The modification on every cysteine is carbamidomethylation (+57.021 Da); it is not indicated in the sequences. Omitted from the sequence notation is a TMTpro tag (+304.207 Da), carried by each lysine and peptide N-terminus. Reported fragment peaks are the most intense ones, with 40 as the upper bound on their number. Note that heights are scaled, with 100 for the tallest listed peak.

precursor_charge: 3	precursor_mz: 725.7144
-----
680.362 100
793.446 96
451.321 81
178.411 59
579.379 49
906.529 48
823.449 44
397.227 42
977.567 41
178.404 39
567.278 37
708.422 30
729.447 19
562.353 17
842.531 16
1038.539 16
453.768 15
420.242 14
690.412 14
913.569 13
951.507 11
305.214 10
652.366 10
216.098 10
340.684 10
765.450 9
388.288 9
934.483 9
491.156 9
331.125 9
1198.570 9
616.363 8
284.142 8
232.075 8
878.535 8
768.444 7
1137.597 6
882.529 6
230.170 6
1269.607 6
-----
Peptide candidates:
* DM[Oxidation]LLLACSQDEQK, probability 99%
Mods: oxidation on M2
Precursor error: +0.2 ppm
Explained intensity: 79%
Cleavages seen: 12 of 12
Organism: Homo sapiens
Observed mass: 2174.121 Da
Order not shown by the fragments: none
Assigned peaks:
680.362	b3
793.446	b4
451.321	y1
579.379	y2
906.529	b5
823.449	y4
977.567	b6
567.278	b2
708.422	y3
729.447	b4-CH4SO
562.353	y2-NH3
842.531	b5-CH4SO
1038.539	y6
420.242	b1
690.412	y3-H2O
913.569	b6-CH4SO
951.507	y5
305.214	tag ion
652.366	a3
216.098	internal SQ
765.450	a4
934.483	y5-NH3
491.156	internal CSQD
331.125	internal SQD
1198.570	y7
616.363	b3-CH4SO
232.075	internal AC
878.535	a5
1137.597	b7
1269.607	y8

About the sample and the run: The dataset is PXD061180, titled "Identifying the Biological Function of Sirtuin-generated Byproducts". The sample was taken from Homo sapiens. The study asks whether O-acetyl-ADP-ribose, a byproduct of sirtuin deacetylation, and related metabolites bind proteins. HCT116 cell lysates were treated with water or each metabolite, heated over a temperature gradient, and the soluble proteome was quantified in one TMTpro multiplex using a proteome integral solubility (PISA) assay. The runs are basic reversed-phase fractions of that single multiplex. Conditions of this sample: strain: HCT116; material: cell lysate; extract: soluble fraction after 48-58 °C heat gradient; multiplexed treatments: water control, O-acetyl-ADP-ribose, ADP-ribose, nicotinamide, NAD, AMP (1 mM each). The proteins were cleaved with trypsin. For these measurements the instrument was Orbitrap Fusion Lumos and fragmentation was done by HCD.